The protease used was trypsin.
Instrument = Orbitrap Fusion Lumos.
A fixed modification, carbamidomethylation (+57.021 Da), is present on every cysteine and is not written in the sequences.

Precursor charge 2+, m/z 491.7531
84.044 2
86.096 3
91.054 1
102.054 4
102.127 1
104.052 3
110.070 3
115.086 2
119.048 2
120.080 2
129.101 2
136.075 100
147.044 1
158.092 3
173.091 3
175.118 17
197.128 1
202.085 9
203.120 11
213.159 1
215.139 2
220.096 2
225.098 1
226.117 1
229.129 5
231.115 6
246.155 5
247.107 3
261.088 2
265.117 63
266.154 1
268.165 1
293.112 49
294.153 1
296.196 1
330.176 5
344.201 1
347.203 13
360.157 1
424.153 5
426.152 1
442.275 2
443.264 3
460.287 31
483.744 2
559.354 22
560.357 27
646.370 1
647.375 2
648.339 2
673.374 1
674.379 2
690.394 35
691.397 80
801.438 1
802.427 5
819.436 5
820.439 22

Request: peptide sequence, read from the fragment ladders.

In neutral form, the 2+ precursor at m/z 491.7531 has a mass of 981.492 Da.

y-ion series, C-terminus onward, starting at 19.018 (water plus a proton):
y1 175.118: +156.100 = R
y2 246.155: +71.037 = A
y3 347.203: +101.048 = T
y4 460.287: +113.084 = L/I
y5 559.354: +99.067 = V
y6 690.394: +131.040 = M
y7 819.436: +129.042 = E
Taking the last y ion from MH+ leaves 163.06 = Y

From a start of one proton (1.007), the b ions read from the N-terminal end:
b2 293.112: +292.105 = a gap (could be E + Y, in either order)
b3 424.153: +131.041 = M

Assigned peptide YEMVLTAR, theoretical mass 981.495 Da. Note that the steps do not separate L from I.

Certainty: 99%
Assigned peaks:
  136.08 imm(Y)
  265.12 a2
  293.11 b2
  690.39 y6
  460.29 y4
  559.35 y5
  175.12 y1
  347.20 y3
  203.12 int MV-CO
  231.12 int MV
  819.44 y7
  330.18 y3-NH3
  229.13 y2-NH3
  424.15 b3
  246.16 y2
  102.05 imm(E)
  443.26 y4-NH3
  158.09 y1-NH3
  86.10 imm(L/I)
  104.05 imm(M)
  173.09 int TA
  84.04 imm(E-H2O)
  261.09 int EM
  442.28 y4-H2O
  215.14 int LT
  673.37 y6-NH3
  213.16 int VL
  360.16 int EMV
  344.20 int MVL
  197.13 int LT-H2O